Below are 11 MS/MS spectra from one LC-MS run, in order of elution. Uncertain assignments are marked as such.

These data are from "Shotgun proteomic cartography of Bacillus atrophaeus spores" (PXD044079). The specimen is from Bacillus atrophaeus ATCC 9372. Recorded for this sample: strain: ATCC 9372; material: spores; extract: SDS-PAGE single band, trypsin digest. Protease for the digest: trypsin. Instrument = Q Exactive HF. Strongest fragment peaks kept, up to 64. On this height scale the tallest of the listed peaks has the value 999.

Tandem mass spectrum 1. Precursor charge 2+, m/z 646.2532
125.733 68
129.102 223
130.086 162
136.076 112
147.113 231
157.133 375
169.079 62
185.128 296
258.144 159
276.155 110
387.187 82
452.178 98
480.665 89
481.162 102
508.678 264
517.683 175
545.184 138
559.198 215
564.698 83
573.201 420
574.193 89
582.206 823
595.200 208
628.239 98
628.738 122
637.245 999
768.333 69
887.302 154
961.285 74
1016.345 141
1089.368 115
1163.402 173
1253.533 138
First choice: ALEGDAEYEEK with a calcium ion in place of two protons (+37.947 Da); the site is not settled, 0.90
Fragment ions:
129.102 y1-H2O+
130.086 y1-NH3+
136.076 immonium Y
147.113 y1+
157.133 a2+
185.128 b2+
258.144 y2-H2O+
276.155 y2+
387.187 y3-H2O+
545.184 y9-H2O++
595.200 b6+
637.245 parent-H2O++
768.333 y6+
887.302 b8+
1016.345 b9+
1089.368 y9-H2O+

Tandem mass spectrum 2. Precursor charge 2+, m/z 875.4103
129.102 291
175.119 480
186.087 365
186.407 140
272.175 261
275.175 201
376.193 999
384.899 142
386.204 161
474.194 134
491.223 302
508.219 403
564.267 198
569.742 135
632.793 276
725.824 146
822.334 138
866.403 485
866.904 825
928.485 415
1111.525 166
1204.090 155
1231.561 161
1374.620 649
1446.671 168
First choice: WIADNAEPLNIDSNR with a sodium ion in place of a proton (+21.982 Da); the site is not settled, 0.40
Fragment ions:
175.119 y1+
186.087 internal NA
272.175 a2+
376.193 y3+
474.194 y4-NH3+
491.223 y4+
508.219 b4+
725.824 y13++
822.334 b7+
866.403 parent-H2O++
866.904 parent-NH3++
928.485 y8+
1111.525 y10-NH3+
1374.620 b12+

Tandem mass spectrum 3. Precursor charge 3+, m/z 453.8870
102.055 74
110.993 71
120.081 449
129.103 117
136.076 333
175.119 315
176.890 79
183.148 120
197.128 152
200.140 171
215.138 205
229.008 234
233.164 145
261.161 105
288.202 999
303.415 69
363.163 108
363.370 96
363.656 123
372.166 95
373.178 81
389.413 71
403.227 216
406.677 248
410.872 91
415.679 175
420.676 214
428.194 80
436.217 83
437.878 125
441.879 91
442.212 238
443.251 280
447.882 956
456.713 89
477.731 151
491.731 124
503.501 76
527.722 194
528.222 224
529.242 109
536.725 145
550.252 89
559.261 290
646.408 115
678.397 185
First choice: EIYVVESVDIR and a calcium ion in place of two protons (+37.947 Da), position not fixed by the fragments, 0.90
Fragment ions:
102.055 a1+
136.076 immonium Y
175.119 y1+
215.138 a2+
288.202 y2+
373.178 y9+++
403.227 y3+
410.872 y10+++
428.194 y7++
447.882 parent-H2O+++
477.731 y8++
550.252 y9-H2O++
559.261 y9++

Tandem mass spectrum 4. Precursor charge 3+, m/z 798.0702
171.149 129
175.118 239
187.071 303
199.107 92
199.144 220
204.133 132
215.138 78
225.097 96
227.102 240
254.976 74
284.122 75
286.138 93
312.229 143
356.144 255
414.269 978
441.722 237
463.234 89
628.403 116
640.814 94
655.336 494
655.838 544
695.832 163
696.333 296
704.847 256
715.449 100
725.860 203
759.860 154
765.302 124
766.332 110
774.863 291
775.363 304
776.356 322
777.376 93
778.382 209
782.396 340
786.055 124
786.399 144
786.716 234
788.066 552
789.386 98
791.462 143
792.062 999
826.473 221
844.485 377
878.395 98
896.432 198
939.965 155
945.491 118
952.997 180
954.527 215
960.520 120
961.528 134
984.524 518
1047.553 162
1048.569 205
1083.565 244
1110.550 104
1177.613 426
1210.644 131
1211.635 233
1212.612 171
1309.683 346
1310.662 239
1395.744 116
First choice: RFQPIQVDQPSVDESVQILR and a calcium ion in place of two protons (+37.947 Da), position not fixed by the fragments, 0.40
Fragment ions:
175.118 y1+
628.403 y5+
640.814 y11++
695.832 y12-H2O++
696.333 y12-NH3++
704.847 y12++
715.449 y6+
766.332 b13-NH3++
774.863 b13++
775.363 b13++ isotope
792.062 parent-H2O+++
826.473 y7-H2O+
844.485 y7+
984.524 b8+
1395.744 b12+

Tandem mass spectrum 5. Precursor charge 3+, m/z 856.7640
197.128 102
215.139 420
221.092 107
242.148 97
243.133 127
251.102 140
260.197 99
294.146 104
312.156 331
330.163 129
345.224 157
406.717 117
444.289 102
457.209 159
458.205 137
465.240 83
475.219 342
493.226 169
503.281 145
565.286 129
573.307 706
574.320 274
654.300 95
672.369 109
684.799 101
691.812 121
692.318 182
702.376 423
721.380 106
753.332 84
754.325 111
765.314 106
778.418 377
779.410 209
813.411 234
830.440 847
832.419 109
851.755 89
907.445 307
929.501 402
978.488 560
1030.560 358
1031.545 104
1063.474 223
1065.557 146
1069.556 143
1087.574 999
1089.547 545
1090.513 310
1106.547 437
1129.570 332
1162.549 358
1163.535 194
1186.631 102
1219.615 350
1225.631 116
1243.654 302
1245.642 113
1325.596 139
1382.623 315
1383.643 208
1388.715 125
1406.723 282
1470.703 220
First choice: GLQN[Deamidated]SDHPNVVYGVGTVQEEVGLR, 0.40; alternatively GLQNSDHPN[Deamidated]VVYGVGTVQEEVGLR, 0.30; alternatively GLQ[Deamidated]NSDHPNVVYGVGTVQEEVGLR, 0.15
Positional isomers that this scan does not fully resolve.
Fragment ions, taking the likeliest candidate:
345.224 y3+
406.717 y7-H2O++
444.289 y4+
654.300 b12-H2O++
691.812 b13++
692.318 b13++ isotope
702.376 y6+
813.411 y7-NH3+
830.440 y7+
929.501 y8+
1030.560 y9+
1063.474 b10+
1069.556 y10-H2O+
1087.574 y10+
1162.549 b11+
1186.631 y11+
1225.631 y12-H2O+
1243.654 y12+
1325.596 b12+
1382.623 b13+
1388.715 y13-H2O+
1406.723 y13+

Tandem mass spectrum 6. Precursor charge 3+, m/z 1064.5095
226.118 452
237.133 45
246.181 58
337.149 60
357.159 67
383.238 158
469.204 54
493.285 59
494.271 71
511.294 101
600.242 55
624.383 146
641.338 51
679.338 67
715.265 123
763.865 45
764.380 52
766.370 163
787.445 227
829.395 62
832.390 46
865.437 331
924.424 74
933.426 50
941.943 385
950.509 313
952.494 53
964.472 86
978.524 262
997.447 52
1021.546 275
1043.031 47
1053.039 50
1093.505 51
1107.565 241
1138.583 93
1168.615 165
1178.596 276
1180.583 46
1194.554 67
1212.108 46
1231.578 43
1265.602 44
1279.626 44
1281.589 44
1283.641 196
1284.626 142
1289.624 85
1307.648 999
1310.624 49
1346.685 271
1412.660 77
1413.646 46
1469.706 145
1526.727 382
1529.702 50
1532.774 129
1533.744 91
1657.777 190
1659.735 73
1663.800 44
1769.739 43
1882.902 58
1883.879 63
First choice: ITEGVEHVIEAEPQMGGEDFAYYLQHVK selected as M+2, 0.98
Fragment ions:
226.118 internal PQ
237.133 internal HV
246.181 y2+
357.159 internal PQM
383.238 y3+
493.285 y4-H2O+
494.271 y4-NH3+
511.294 y4+
600.242 internal PQMGGE
624.383 y5+
763.865 y13++
766.370 b7+
787.445 y6+
829.395 y14++
865.437 b8+
933.426 y16-NH3++
941.943 y16++
950.509 y7+
978.524 b9+
997.447 y17-H2O++
1021.546 y8+
1107.565 b10+
1168.615 y9+
1178.596 b11+
1283.641 y10+
1289.624 b12-H2O+
1307.648 b12+
1469.706 y12+
1526.727 y13+
1529.702 y27-H2O++
1532.774 b14+
1657.777 y14+
1663.800 b15+
1882.902 y16+

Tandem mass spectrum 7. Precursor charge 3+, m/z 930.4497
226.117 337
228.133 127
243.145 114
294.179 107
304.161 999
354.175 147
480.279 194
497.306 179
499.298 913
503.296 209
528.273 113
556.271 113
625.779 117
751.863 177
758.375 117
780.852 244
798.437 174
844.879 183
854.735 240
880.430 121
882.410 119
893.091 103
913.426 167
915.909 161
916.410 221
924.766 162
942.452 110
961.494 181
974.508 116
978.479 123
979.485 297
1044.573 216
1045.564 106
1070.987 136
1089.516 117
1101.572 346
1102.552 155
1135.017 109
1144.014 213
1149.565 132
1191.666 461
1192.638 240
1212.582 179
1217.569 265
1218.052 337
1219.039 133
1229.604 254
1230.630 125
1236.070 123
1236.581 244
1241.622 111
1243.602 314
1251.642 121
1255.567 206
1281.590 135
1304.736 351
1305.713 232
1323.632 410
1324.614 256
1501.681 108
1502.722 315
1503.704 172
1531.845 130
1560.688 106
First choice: LNKFFEEIC[Carbamidomethyl]LLDQPFVKNPDER and a potassium ion in place of a proton (+37.956 Da), position not fixed by the fragments, 0.40
Fragment ions:
228.133 b2+
243.145 b4-H2O++
304.161 y2+
503.296 b4+
758.375 y6+
780.852 b12++
844.879 b13++
854.735 y20+++
924.766 parent-NH3+++
978.479 y16-NH3++
1101.572 y9+
1135.017 y18-H2O++
1144.014 y18++
1212.582 y10-NH3+
1217.569 y19++
1229.604 y10+
1243.602 b20++
1281.590 y20++
1560.688 b12+

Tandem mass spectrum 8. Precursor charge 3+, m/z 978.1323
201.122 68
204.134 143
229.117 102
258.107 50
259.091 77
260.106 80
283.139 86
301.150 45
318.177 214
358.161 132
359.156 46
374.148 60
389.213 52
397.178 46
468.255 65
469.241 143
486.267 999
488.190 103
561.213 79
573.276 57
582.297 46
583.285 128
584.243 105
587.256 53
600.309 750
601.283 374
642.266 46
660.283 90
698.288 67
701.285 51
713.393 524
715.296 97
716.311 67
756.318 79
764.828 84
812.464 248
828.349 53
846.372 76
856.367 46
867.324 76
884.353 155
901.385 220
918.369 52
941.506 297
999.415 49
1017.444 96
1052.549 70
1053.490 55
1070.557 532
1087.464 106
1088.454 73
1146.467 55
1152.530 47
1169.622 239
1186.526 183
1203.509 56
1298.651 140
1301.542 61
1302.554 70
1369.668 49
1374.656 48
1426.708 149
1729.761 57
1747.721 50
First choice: GDHFLLPDDM[Oxidation]PDFTIEGAC[Carbamidomethyl]TLIVSHI selected as M+3, 0.30
Fragment ions:
600.309 y11++
1052.549 y10-H2O+
1070.557 y10+

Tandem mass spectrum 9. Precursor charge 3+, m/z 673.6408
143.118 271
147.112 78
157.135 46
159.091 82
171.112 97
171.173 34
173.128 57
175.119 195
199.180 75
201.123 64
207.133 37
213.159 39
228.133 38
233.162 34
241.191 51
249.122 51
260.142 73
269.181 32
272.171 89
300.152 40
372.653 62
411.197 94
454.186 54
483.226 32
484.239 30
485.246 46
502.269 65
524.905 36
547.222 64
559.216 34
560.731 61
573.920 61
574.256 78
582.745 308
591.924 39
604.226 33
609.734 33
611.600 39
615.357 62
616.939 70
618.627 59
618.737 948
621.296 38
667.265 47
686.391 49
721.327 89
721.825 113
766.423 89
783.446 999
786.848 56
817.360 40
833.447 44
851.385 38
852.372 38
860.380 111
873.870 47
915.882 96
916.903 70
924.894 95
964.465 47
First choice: GLEFMGVYWDPALNNVR, carrying a calcium ion in place of two protons (+37.947 Da) at an undetermined site, 0.90
Fragment ions:
143.118 a2+
159.091 immonium W
171.112 b2+
175.119 y1+
228.133 internal LN
300.152 b3+
485.246 y4-NH3+
502.269 y4+
573.920 y14+++
574.256 y14+++ isotope
615.357 y5+
616.939 y15+++
686.391 y6+
721.327 y12++
721.825 y12++ isotope
766.423 y7-NH3+
783.446 y7+
786.848 y13++
851.385 y14-H2O++
860.380 y14++
915.882 y15-H2O++
924.894 y15++

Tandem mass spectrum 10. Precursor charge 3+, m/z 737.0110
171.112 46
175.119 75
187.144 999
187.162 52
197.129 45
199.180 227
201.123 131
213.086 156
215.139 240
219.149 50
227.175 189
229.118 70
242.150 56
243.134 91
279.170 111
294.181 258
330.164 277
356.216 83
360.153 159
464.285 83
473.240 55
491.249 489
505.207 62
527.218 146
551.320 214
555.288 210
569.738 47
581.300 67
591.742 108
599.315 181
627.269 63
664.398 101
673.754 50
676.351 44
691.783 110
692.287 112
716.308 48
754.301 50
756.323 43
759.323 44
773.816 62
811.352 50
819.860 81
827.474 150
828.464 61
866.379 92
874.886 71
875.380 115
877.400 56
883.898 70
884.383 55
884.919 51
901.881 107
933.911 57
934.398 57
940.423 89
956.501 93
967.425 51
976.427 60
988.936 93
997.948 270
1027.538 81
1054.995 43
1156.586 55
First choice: TLDIQLTDDEAEYISGIFK + a calcium ion in place of two protons (+37.947 Da) (site open), 0.90
Fragment ions:
171.112 internal GI
187.144 a2+
197.129 b2-H2O+
201.123 internal IS
215.139 b2+
229.118 internal LD
242.150 internal IQ
294.181 y2+
330.164 b3+
464.285 y4+
551.320 y5+
664.398 y6+
811.352 y14-NH3++
819.860 y14++
827.474 y7+
874.886 y15-H2O++
875.380 y15-NH3++
883.898 y15++
940.423 y16++
956.501 y8+
988.936 y17-H2O++
997.948 y17++
1027.538 y9+
1156.586 y10+

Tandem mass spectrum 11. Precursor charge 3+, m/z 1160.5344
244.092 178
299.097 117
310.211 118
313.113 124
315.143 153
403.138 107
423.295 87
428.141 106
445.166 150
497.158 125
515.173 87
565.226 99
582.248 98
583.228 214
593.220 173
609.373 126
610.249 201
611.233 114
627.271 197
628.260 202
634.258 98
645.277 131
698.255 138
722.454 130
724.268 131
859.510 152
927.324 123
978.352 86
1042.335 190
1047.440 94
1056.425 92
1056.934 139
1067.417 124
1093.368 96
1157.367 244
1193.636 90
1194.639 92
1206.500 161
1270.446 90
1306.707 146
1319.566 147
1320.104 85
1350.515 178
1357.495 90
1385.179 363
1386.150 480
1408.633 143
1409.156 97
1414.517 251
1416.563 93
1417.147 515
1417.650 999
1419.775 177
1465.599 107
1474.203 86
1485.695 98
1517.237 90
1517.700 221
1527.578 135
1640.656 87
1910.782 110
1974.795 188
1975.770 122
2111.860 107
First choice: SNNESLPVLLWIHGGGYILGSIDDNDDTC[Carbamidomethyl]M[Oxidation]R selected as M+2, 0.80; alternatively SN[Deamidated]NESLPVLLWIHGGGYILGSIDDNDDTC[Carbamidomethyl]M[Oxidation]R selected as M+1, 0.05
The 1 Da shift has two readings: isotope or deamidation.
Fragment ions, taking the likeliest candidate:
299.097 b3-NH3+
310.211 internal LPV
423.295 internal LPVL
428.141 b4-NH3+
445.166 b4+
515.173 b5-NH3+
565.226 y4-H2O+
583.228 y4+
609.373 internal PVLLW
627.271 b6-H2O+
628.260 b6-NH3+
634.258 y5-CH4SO+
645.277 b6+
698.255 y5+
722.454 internal PVLLWI
927.324 y7+
978.352 y8-CH4SO+
1042.335 y8+
1047.440 y19-H2O++
1056.425 y19++
1056.934 y19++ isotope
1157.367 y9+
1270.446 y10+
1350.515 y12-CH4SO+
1357.495 y11+
1408.633 y25-NH3++
1414.517 y12+
1417.147 y25++
1417.650 y25++ isotope
1517.237 y27++
1527.578 y13+
1640.656 y14+
1974.795 y18+
2111.860 y19+